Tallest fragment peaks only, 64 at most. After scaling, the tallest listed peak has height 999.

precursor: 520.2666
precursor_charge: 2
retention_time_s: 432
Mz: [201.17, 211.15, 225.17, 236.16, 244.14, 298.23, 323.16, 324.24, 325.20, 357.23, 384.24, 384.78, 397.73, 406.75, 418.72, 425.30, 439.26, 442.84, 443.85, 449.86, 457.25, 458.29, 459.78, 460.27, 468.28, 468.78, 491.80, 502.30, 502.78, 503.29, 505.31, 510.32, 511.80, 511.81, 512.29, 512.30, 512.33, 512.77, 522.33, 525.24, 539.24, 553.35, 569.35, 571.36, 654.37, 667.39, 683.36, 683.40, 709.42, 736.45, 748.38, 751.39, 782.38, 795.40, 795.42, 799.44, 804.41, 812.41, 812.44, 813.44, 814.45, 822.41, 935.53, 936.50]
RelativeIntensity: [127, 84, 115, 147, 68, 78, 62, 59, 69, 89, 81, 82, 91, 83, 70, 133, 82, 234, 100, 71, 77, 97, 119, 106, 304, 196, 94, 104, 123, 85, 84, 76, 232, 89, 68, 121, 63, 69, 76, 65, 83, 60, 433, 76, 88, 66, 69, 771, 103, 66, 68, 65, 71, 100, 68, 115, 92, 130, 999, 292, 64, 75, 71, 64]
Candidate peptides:
1. NLENGSHLR | high
Mods: none
Matched intensity: 39%
Bond coverage: 5 of 8
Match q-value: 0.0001
Protein: DNA replication licensing factor MCM3 (MCM3, P24279)
Position in protein: 392-400
Protein's organism: Saccharomyces cerevisiae
Measured neutral mass: 1038.519 Da
Order taken from the database: N1-L2, H7-R9
Fragment annotation: y7 (812.44), y6 (683.40), y5 (569.35), y7 iso1 (813.44), y3 (425.30), y4 (512.30), y7-NH3 (795.40), b3 (357.23), b2-NH3 (211.15), y7 2+ (406.75), b5-H2O (510.32)

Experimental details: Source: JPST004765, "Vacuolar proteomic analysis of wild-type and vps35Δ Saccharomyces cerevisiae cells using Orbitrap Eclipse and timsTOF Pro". Sample from Saccharomyces cerevisiae. Experimental condition: strain: BY4741; material: isolated vacuoles; genotype: vps35 deletion; time: stationary phase. Proteins were cut into peptides with trypsin. Fragment masses are of low resolution, good to about 0.5 m/z.